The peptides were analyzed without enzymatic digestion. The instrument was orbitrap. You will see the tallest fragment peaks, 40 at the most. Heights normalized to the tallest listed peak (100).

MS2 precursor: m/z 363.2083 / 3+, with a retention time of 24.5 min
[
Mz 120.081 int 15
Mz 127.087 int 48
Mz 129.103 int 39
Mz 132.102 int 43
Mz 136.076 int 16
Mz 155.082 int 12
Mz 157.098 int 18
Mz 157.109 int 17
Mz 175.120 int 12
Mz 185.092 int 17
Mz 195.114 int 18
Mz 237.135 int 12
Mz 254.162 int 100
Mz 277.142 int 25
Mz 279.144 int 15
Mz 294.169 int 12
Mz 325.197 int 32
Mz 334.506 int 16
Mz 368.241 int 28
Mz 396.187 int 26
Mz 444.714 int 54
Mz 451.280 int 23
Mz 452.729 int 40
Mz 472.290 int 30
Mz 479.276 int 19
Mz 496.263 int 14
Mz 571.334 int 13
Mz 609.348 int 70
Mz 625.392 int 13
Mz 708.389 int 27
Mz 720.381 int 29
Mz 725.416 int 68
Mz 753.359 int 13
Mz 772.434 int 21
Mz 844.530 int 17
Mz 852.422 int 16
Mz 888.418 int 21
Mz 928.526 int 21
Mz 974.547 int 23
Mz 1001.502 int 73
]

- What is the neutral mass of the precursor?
  1086.603 Da, obtained as 3 × (m/z − 1.00728).

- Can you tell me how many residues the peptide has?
  It has 9 residues.

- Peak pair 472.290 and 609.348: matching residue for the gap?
  Delta = 137.058; match: histidine (H) (residue mass 137.059).

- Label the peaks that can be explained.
  132.102 y1 | 472.290 y4 | 609.348 y5 | 254.162 b2 | 479.276 b4 | 772.434 b6 | 720.381 y6-NH3 | 237.135 b2-NH3 | 451.280 a4

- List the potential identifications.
  RPPQHRPSL
Certainty: 99%

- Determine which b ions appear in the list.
  b2, b4 and b6.

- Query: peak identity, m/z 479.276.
  The peak at m/z 479.276 is assigned to b4, which represents the first 4 residues (RPPQ), charge 1+.

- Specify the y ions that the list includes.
  y1, y4 and y5.